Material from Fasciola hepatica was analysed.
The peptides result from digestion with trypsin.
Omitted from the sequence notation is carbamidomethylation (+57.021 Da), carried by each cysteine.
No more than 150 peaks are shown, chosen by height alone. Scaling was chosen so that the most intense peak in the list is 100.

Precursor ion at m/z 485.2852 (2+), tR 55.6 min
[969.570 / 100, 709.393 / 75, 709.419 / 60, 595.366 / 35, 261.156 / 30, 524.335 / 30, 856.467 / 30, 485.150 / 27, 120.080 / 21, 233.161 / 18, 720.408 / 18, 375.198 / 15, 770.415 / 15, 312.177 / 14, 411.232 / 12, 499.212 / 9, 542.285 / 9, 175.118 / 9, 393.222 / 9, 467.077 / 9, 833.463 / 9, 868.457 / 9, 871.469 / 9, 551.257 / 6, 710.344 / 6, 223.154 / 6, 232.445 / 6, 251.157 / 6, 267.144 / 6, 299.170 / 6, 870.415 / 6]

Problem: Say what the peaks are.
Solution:
120.080  imm F
175.118  y1
233.161  a2
261.156  b2
299.170  int NAL
312.177  y2
375.198  b3
524.335  y4
542.285  b5-NH3
595.366  y5
709.419  y6
856.467  y7

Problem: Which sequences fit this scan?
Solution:
1) LFNALVHR [99%]